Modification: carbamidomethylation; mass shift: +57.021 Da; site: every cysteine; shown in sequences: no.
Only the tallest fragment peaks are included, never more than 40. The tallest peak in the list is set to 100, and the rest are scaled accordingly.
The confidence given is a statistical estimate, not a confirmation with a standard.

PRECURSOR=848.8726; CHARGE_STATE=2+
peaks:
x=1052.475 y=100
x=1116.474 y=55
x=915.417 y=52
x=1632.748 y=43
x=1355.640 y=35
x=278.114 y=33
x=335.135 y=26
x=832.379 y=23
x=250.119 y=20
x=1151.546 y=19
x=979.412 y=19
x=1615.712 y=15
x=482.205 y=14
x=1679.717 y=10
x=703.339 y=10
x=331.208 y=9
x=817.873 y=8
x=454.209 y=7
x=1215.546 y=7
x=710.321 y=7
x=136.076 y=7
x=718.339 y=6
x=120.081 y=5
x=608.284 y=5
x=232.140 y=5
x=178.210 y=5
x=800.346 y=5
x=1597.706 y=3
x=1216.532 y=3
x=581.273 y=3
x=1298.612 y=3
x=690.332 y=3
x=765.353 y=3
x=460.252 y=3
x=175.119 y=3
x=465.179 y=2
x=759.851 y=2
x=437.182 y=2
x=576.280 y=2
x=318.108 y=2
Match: NYGFVHM(ox)ENEEVGR
Est. probability: 0.99
Modifications: oxidation on M7
Calculated mass: 1695.7311 Da
Mass error: -0.3 ppm
Share of listed intensity explained: 82%
Bonds covered: 11 of 13
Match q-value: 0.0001
Neutral mass: 1695.731 Da
Stretches of unproven order: N1-Y2, N9-E10
Peak assignments: {"y9-64": 1052.475, "y9": 1116.474, "y8-64": 915.417, "y12-64": 1355.640, "b2": 278.114, "b3": 335.135, "y7": 832.379, "a2": 250.119, "y10-64": 1151.546, "y8": 979.412, "b4": 482.205, "y6": 703.339, "y3": 331.208, "a4": 454.209, "y10": 1215.546, "y12(2+)": 710.321, "immonium Y": 136.076, "b6": 718.339, "immonium F": 120.081, "y2": 232.140, "b5": 581.273, "y11-64": 1298.612, "a6": 690.332, "y4": 460.252, "y1": 175.119, "b4-17": 465.179, "b3-17": 318.108}

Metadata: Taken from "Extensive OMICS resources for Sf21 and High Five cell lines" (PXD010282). The study covers Spodoptera frugiperda and Trichoplusia ni. Conditions of this sample: strain: High Five; material: cells; extract: tryptic peptides, high pH reversed-phase prefractionated; method: MaxQuant Andromeda peak list, HCD FTMS. Proteins were digested with trypsin. The software merged each recognised isotope cluster into one peak at charge 1.